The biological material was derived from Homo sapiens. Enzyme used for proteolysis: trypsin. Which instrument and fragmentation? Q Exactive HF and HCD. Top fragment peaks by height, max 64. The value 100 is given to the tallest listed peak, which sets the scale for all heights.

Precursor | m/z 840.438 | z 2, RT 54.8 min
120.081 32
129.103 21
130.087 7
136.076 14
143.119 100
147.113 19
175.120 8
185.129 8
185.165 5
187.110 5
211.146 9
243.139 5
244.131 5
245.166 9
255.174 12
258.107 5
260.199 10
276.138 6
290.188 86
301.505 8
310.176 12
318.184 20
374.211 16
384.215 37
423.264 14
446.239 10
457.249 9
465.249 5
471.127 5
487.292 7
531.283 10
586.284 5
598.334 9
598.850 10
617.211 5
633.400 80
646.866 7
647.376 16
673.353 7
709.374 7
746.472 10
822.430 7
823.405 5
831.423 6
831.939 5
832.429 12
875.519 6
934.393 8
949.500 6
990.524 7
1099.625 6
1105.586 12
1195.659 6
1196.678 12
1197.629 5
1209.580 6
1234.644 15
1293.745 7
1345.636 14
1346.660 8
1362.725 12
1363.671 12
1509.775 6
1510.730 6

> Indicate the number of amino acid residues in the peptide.
Number of residues: 13.

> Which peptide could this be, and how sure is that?
(+57.02)-LFQEDDEIPLYLK - probable, 85%

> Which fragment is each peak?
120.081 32 imm. F
129.103 21 y(1)-H2O
130.087 7 y(1)-NH3
136.076 14 imm. Y
143.119 100 a(1)
147.113 19 y(1)
175.120 8 unassigned
185.129 8 unassigned
185.165 5 unassigned
187.110 5 unassigned
211.146 9 internal-IP
243.139 5 unassigned
244.131 5 unassigned
245.166 9 unassigned
255.174 12 unassigned
258.107 5 unassigned
260.199 10 y(2)
276.138 6 internal-FQ
290.188 86 a(2)
301.505 8 unassigned
310.176 12 unassigned
318.184 20 b(2)
374.211 16 internal-PLY
384.215 37 unassigned
423.264 14 y(3)
446.239 10 b(3)
457.249 9 unassigned
465.249 5 unassigned
471.127 5 unassigned
487.292 7 internal-IPLY
531.283 10 unassigned
586.284 5 unassigned
598.334 9 unassigned
598.850 10 unassigned
617.211 5 unassigned
633.400 80 y(5)
646.866 7 unassigned
647.376 16 unassigned
673.353 7 unassigned
709.374 7 unassigned
746.472 10 y(6)
822.430 7 unassigned
823.405 5 unassigned
831.423 6 precursor-H2O^2
831.939 5 precursor-NH3^2
832.429 12 unassigned
875.519 6 y(7)
934.393 8 b(7)
949.500 6 unassigned
990.524 7 unassigned
1099.625 6 unassigned
1105.586 12 y(9)
1195.659 6 unassigned
1196.678 12 unassigned
1197.629 5 unassigned
1209.580 6 unassigned
1234.644 15 y(10)
1293.745 7 unassigned
1345.636 14 y(11)-NH3
1346.660 8 unassigned
1362.725 12 unassigned
1363.671 12 unassigned
1509.775 6 y(12)
1510.730 6 unassigned

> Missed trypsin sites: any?
The peptide contains none.

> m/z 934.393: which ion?
The ion b(7) accounts for m/z 934.393: the first 7 residues (LFQEDDE), charge 1+.

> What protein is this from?
Cytochrome c oxidase subunit 7A2, mitochondrial (COX7A2, P14406), residues 34 to 46.

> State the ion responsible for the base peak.
Peak m/z 143.119 -> a(1): the first residue (L), charge 1+, minus CO.